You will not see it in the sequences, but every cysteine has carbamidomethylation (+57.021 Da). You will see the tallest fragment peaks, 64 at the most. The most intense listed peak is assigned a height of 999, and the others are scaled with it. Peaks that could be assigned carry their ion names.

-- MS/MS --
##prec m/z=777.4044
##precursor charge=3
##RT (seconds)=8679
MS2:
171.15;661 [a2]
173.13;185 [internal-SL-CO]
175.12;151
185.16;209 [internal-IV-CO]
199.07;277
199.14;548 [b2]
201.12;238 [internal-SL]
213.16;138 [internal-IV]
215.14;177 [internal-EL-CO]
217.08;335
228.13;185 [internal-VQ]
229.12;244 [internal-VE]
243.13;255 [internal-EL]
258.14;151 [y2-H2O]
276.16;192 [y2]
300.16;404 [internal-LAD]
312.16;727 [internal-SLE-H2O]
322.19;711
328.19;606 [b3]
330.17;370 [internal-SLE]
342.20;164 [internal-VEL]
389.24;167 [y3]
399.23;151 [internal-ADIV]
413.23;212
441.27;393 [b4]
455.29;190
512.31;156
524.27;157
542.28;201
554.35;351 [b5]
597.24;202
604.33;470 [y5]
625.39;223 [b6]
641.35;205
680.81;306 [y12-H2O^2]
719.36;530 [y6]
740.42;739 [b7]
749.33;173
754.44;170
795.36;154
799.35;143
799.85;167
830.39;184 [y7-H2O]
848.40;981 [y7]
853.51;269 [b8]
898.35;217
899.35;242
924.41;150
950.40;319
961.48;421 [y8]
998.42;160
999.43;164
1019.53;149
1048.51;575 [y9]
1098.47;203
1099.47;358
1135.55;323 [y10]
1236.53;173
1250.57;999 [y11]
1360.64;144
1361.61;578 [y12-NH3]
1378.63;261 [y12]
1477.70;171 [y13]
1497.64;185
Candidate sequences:
- VVELLADIVQN(deam)SSLEDSQIEK: confident
Modified residues: deamidation on N11; Calculated mass: 2329.1901 Da; Error: +0.6 ppm; Matched intensity: 69%; Protein: Cytochrome b-c1 complex subunit 1, mitochondrial (Uqcrc1, Q9CZ13); Protein positions: 143-163; Species: Mus musculus

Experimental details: Organism of origin: Mus musculus. The sample: genotype: wild type. For digestion, trypsin was used. Recorded with HCD fragmentation (instrument: Q Exactive Plus).